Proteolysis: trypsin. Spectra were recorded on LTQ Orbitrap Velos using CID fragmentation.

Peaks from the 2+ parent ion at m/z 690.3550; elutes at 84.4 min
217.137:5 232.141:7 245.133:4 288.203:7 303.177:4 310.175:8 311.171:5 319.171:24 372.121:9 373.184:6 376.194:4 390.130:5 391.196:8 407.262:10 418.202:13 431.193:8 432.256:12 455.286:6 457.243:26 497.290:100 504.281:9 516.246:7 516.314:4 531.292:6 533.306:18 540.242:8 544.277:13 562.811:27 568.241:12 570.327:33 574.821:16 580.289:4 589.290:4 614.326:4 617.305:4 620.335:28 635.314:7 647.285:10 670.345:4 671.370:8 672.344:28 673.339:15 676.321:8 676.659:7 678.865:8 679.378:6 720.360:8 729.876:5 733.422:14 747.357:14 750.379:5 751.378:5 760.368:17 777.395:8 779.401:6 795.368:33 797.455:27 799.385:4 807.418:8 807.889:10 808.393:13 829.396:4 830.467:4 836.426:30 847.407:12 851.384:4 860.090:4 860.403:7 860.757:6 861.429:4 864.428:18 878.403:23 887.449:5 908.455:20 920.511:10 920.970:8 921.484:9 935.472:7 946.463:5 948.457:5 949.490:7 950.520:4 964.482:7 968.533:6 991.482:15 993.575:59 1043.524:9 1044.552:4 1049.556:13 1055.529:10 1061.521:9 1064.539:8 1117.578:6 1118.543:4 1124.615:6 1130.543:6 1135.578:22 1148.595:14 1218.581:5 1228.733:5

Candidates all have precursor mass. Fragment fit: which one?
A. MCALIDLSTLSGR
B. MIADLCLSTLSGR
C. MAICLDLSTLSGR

Option B, MIADLCLSTLSGR. Matched b and y ions: 11 for A, 17 for B and 12 for C.

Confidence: 99%
Annotated peaks:
217.14	a2
232.14	y2
245.13	b2
319.17	y3
431.19	b4
432.26	y4
533.31	y5
544.28	b5
620.34	y6
647.29	b6
733.42	y7
760.37	b7
829.40	b8-H2O
836.43	y8
847.41	b8
948.46	b9
1043.52	b10-H2O
1061.52	b10
1064.54	y10
1117.58	y11-H2O
1118.54	y11-NH3
1130.54	b11-H2O
1135.58	y11